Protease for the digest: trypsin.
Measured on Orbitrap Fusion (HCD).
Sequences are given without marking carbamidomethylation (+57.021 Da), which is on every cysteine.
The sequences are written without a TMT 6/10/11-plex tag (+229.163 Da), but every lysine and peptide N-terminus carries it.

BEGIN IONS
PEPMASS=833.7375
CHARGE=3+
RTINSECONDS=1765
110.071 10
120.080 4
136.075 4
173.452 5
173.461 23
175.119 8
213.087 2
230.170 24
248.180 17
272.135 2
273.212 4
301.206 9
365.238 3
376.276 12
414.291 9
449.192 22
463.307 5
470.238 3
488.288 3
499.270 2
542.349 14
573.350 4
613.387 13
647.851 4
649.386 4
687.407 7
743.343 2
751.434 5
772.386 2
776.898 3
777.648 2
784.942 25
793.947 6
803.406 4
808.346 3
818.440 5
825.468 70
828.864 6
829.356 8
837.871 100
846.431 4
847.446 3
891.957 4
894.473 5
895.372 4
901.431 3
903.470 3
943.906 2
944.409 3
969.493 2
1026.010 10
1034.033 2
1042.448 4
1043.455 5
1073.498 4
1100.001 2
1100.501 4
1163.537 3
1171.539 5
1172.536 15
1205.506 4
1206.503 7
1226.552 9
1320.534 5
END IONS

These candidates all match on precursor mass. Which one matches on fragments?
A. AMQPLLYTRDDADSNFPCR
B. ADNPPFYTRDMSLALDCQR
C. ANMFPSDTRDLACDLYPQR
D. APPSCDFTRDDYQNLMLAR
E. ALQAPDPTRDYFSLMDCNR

E, sequence ALQAPDPTRDYFSLMDCNR. A count of matched b and y ions gives 4 for A, 3 for B, 3 for C, 3 for D and 19 for E.

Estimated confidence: 0.99
Annotation: 120.08: immonium F | 136.08: immonium Y | 175.12: y1 | 213.09: int PD | 230.17: intact tag | 272.14: y2-NH3 | 273.21: a1 | 301.21: b1 | 414.29: b2 | 449.19: y3 | 470.24: int DPTR | 542.35: b3 | 613.39: b4 | 647.85: b10++ | 808.35: y6 | 825.47: b6 | 828.86: y13-H2O++ | 829.36: y13-NH3++ | 837.87: y13++ | 846.43: b13++ | 895.37: y7 | 943.91: y15++ | 944.41: y15++ isotope | 1026.01: b16++ | 1042.45: y8 | 1043.46: y17++ | 1100.00: y18++ | 1100.50: y18++ isotope | 1205.51: y9 | 1320.53: y10